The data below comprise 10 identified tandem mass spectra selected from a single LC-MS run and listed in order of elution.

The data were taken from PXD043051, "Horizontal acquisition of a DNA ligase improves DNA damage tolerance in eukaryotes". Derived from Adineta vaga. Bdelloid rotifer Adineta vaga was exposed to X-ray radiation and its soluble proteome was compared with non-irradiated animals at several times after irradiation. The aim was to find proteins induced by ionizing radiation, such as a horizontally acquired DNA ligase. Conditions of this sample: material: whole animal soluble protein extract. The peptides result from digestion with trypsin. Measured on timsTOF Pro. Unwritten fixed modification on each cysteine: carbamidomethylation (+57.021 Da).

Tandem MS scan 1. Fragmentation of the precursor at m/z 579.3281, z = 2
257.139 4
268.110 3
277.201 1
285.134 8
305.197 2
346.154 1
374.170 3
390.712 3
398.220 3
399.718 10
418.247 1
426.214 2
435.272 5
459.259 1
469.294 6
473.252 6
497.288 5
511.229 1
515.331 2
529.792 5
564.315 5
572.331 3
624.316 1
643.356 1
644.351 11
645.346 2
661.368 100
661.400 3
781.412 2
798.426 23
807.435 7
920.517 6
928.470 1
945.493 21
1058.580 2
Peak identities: internal FH-CO (257.139), internal FH (285.134), internal PEF (374.170), y_6-H2O^2 (390.712), internal IFH (398.220), y_6^2 (399.718), y_3-NH3 (418.247), y_3 (435.272), a_4 (469.294), y_7^2 (473.252), b_4 (497.288), internal FHPE (511.229), y_8^2 (529.792), y_4 (564.315), y_5-H2O (643.356), y_5 (661.368), y_6 (798.426), y_7-NH3 (928.470), y_7 (945.493), y_8 (1058.580)
Suggested sequence: VIFHPEFLR (confident)
Mods: none; Molecular formula: C57H84N14O12; Mass error: +2.0 ppm

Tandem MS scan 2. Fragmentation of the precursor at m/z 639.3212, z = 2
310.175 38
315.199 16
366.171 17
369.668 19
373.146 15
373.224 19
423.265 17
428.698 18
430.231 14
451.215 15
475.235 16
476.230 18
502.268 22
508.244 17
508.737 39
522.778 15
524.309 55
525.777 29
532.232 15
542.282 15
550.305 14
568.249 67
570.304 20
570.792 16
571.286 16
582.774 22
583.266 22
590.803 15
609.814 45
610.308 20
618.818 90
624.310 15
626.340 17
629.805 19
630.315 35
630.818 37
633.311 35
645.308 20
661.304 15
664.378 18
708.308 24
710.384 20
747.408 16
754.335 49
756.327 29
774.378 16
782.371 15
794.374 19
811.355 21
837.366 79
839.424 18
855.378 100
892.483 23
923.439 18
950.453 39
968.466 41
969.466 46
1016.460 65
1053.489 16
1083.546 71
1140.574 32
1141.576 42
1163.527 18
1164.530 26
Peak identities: y_2 (310.175), y_3 (423.265), y_4 (524.309), y_8^2 (542.282), b_5 (568.249), y_9^2 (570.792), prec-H2O^2 (630.315), prec-NH3^2 (630.818), y_5 (710.384), b_6 (754.335), internal PFEWTI (774.378), b_7-H2O (837.366), y_6 (839.424), b_7 (855.378), b_8-H2O (950.453), b_8 (968.466), y_7-NH3 (969.466), y_8 (1083.546), y_9 (1140.574), y_9 isotope (1141.576)
Suggested sequence: HGPFEWTIYK (confident)
Mods: none; Molecular formula: C63H84N14O15; Mass error: +3.0 ppm

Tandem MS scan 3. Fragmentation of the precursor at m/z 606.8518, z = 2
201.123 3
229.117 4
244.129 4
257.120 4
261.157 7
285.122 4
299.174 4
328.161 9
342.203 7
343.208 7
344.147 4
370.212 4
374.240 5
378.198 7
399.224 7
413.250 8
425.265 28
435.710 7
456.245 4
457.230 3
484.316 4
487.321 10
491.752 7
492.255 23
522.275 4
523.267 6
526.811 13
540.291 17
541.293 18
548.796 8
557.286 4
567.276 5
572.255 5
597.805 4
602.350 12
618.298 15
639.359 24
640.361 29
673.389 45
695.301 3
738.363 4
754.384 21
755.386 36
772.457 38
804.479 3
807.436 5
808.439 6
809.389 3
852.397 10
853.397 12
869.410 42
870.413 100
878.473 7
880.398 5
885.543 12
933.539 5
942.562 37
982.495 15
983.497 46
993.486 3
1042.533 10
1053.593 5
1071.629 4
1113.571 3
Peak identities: y_2-NH3 (244.129), y_2 (261.157), internal QGL (299.174), b_4 (328.161), y_3 (374.240), internal LVAD (399.224), internal DLLN (456.245), y_4 (487.321), y_10-H2O^2 (526.811), y_5 (602.350), y_6 (673.389), y_7 (772.457), y_8 (885.543), y_9 (942.562), y_10-NH3 (1053.593)
Suggested sequence: AAQGLVADLLNK (confident)
Mods: none; Molecular formula: C53H93N15O17; Mass error: +1.4 ppm
Probably mixed in: DLIDDVDHLR (2+), giving b_2 (229.117), b_3 (342.203), y_3 (425.265), b_4 (457.230), y_4 (540.291), b_5 (572.255), y_5 (639.359), y_6 (754.384), y_7 (869.410), y_8 (982.495)

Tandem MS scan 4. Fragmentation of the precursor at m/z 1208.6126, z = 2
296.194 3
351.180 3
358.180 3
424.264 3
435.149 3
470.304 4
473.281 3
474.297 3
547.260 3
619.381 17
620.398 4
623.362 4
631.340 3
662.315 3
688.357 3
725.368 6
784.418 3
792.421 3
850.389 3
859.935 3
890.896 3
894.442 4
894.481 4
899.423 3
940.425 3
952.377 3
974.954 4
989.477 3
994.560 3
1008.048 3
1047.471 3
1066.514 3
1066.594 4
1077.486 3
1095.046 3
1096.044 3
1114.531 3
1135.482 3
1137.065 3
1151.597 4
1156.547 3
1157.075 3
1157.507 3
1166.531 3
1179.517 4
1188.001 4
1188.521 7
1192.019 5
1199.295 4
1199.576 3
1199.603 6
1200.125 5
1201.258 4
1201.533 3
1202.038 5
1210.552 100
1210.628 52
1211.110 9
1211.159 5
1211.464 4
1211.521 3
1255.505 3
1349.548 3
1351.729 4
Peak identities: y_5 (619.381), y_16^2 (859.935), b_17^2 (899.423), y_10 (1066.594), y_20^2 (1095.046), y_21^2 (1151.597), prec-H2O^2 (1199.603), y_13 (1351.729)
Suggested sequence: NLENVQTEHGIDAGGYVPVLYK (fairly confident)
Mods: none; Molecular formula: C108H166N28O35; Mass error: +1.5 ppm

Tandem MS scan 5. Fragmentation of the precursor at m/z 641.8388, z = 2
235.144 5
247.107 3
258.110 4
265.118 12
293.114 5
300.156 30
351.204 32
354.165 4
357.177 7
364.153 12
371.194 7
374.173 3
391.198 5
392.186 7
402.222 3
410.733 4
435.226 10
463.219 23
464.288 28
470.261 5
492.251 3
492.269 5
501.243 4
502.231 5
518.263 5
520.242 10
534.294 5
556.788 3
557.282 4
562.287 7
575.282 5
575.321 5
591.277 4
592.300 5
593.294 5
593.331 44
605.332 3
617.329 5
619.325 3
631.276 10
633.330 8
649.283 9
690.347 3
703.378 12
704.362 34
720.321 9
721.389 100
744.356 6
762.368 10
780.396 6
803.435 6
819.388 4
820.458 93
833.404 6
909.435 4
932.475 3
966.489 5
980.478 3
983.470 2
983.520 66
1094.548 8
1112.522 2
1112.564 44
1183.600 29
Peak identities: internal QE (258.110), internal EY-CO (265.118), internal EY (293.114), b_3 (300.156), y_3 (351.204), internal VQE (357.177), internal AEY (364.153), internal QEL (371.194), internal YVQ (391.198), y_7-NH3^2 (402.222), y_7^2 (410.733), a_4 (435.226), b_4 (463.219), y_4 (464.288), internal VQEL (470.261), y_8^2 (492.269), internal QELF (518.263), internal EYVQ (520.242), a_5 (534.294), y_9^2 (556.788), b_5 (562.287), y_5-H2O (575.321), y_10^2 (592.300), y_5 (593.331), prec-NH3^2 (633.330), b_6 (690.347), y_6-H2O (703.378), y_6-NH3 (704.362), y_6 (721.389), y_7-NH3 (803.435), b_7 (819.388), y_7 (820.458), b_8 (932.475), y_8-NH3 (966.489), y_8 (983.520), y_9-H2O (1094.548), y_9 (1112.564), y_10 (1183.600)
Suggested sequence: VAEYVQELFGK (confident)
Mods: none; Molecular formula: C60H91N13O18; Mass error: +2.0 ppm

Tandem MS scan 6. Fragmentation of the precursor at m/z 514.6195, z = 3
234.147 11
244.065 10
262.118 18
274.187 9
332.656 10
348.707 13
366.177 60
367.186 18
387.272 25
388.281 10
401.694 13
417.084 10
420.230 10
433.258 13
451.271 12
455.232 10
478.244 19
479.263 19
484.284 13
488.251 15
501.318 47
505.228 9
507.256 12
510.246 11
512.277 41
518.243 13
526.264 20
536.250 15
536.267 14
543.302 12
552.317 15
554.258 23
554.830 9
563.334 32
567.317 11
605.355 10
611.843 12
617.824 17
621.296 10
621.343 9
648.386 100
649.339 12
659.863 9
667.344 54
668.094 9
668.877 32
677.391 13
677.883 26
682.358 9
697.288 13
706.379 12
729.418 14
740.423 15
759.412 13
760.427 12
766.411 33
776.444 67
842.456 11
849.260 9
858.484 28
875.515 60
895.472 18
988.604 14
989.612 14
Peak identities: internal FN (262.118), y_2 (274.187), internal IDH (366.177), y_3 (387.272), internal IDHL (479.263), y_4-NH3 (484.284), y_4 (501.318), a_5 (526.264), b_5-H2O (536.250), b_5 (554.258), y_9^2 (563.334), y_10-H2O^2 (611.843), y_5 (648.386), b_6-H2O (649.339), b_6 (667.344), y_11-NH3^2 (668.877), y_11^2 (677.391), y_6-NH3 (759.412), b_7 (766.411), y_6 (776.444), y_7-NH3 (858.484), y_7 (875.515), y_8 (988.604), y_8 isotope (989.612)
Suggested sequence: STIDHLVQFNLVR (confident)
Mods: none; Molecular formula: C69H112N20O20; Mass error: +0.3 ppm

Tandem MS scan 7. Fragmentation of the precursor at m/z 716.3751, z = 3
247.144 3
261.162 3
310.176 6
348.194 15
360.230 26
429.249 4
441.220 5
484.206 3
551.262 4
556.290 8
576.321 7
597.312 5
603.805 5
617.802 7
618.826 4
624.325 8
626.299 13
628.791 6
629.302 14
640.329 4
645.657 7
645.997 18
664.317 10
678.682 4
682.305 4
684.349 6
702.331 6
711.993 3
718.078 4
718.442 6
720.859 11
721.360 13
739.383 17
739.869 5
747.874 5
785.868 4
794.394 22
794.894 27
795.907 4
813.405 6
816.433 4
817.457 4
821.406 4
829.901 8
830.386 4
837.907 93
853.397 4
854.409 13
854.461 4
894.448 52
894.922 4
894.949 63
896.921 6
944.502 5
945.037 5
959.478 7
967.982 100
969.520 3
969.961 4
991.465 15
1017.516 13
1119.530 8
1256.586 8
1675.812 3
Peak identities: internal VF (247.144), internal FI (261.162), y_2 (310.176), internal FIS (348.194), b_3 (360.230), y_3 (441.220), y_9-H2O^2 (551.262), y_5 (626.299), y_10^2 (628.791), y_16^3 (645.657), y_11^2 (664.317), y_17^3 (678.682), y_12^2 (720.859), y_12^2 isotope (721.360), y_6 (739.383), y_13-NH3^2 (785.868), y_13^2 (794.394), y_13^2 isotope (794.894), y_14^2 (837.907), y_7 (854.409), y_15^2 (894.448), y_15^2 isotope (894.949), y_16-NH3^2 (959.478), y_16^2 (967.982), y_8 (991.465), y_17^2 (1017.516), y_9 (1119.530), y_10 (1256.586)
Suggested sequence: LVFISFLAHQHDLGQMYK (confident)
Mods: none; Molecular formula: C101H151N25O25S; Mass error: +0.0 ppm

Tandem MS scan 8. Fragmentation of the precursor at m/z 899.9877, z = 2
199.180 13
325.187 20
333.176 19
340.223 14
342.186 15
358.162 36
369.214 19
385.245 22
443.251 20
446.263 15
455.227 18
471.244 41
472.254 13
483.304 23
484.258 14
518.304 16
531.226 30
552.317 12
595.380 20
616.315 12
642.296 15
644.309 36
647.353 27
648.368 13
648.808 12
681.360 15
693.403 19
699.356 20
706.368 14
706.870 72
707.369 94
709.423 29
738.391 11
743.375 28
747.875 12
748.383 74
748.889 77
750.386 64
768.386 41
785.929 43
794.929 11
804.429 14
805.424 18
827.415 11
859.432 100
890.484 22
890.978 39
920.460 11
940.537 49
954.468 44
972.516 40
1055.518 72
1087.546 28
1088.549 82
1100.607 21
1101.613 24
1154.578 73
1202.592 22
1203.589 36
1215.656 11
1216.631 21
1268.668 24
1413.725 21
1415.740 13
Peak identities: b_3 (358.162), a_4 (443.251), b_4 (471.244), y_4 (518.304), y_5 (647.353), b_6 (699.356), y_13^2 (785.929), y_7 (859.432), prec-H2O^2 (890.978), b_8 (940.537), y_8 (972.516), y_9 (1100.607), y_9 isotope (1101.613)
Suggested sequence: LDEILDKLPDEFPVR (confident)
Mods: none; Molecular formula: C82H131N19O26; Mass error: +5.3 ppm

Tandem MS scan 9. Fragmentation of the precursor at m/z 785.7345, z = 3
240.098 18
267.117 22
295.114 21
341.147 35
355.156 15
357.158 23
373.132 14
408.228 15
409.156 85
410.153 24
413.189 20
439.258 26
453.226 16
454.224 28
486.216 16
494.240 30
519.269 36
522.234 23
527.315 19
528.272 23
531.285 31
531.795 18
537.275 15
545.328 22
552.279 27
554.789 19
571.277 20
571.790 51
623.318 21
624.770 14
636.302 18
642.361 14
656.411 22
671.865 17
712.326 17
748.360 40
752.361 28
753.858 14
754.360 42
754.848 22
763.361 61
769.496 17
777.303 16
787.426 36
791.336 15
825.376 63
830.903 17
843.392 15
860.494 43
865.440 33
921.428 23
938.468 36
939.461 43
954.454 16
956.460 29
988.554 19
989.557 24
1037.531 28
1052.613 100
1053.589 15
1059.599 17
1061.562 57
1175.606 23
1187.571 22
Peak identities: b_2 (240.098), b_3 (341.147), b_4 (454.224), y_10^2 (531.285), y_5 (552.279), y_6 (623.318), y_7 (752.361), y_8 (865.440), b_8-H2O (921.428), y_10 (1061.562), y_11 (1175.606)
Suggested sequence: (pyro)-QQTLEDQIVAANPVLEAYGNAK (fairly confident)
Mods: cyclisation to pyroglutamate on the N-terminus; Molecular formula: C103H163N27O36; Mass error: +2.7 ppm
Probably mixed in: AIVNLAGAPLISFQR (2+), giving y_4 (537.275), y_7 (860.494), y_9 (988.554), y_10 (1059.599)

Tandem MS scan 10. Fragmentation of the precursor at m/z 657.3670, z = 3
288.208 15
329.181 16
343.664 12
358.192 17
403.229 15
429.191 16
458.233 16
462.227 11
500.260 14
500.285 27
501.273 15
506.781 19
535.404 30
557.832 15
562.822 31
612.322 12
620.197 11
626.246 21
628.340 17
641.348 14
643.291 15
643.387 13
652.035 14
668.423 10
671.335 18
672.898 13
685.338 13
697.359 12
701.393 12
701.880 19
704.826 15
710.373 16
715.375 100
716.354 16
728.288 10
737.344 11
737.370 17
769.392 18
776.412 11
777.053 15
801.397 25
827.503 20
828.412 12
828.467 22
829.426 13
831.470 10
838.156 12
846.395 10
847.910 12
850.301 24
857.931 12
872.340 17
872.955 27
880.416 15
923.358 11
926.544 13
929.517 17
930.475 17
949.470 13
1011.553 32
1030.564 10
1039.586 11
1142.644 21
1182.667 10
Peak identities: y_2 (288.208), internal LSQ (329.181), y_6^2 (358.192), y_3 (403.229), y_4 (500.285), b_11-H2O^2 (562.822), y_5 (628.340), b_6 (643.387), y_6-H2O (697.359), y_6 (715.375), b_8 (827.503), y_7 (828.467), b_10-H2O (1011.553), b_11 (1142.644)
Suggested sequence: KSLLNSLADSLLSQPDLR (fairly confident)
Mods: none; Molecular formula: C85H148N24O29; Mass error: -2.7 ppm